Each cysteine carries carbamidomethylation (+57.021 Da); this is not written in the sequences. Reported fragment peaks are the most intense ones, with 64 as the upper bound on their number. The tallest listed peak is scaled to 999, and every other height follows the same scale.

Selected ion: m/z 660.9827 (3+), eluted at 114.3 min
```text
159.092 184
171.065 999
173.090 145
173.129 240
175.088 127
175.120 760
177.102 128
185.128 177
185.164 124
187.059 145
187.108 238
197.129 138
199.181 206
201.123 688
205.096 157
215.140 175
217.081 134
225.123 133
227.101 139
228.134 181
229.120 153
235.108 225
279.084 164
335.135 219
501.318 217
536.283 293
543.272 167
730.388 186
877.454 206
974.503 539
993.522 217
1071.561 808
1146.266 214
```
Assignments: 175.120: y1; 501.318: y4; 730.388: y6; 877.454: y7; 974.503: y8; 1071.561: y9; 536.283: y9++; 279.084: b2
Possible identities:
  MM[Oxidation]ILNSGM[Oxidation]PPFNDINVR: 0.45
  M[Oxidation]MILNSGM[Oxidation]PPFNDINVR: 0.40
  something unlisted: 0.15
Neutral mass: 1979.926 Da

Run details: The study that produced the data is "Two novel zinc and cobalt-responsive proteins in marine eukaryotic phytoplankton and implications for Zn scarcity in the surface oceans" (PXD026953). Experimental condition: organism: Thalassiosira pseudonana; strain: CCMP1335; material: whole cells; treatment: cobalt added (no zinc); time: log phase; medium: EDTA-buffered trace metal seawater medium. Cleavage enzyme: trypsin. Acquisition was done on Q Exactive.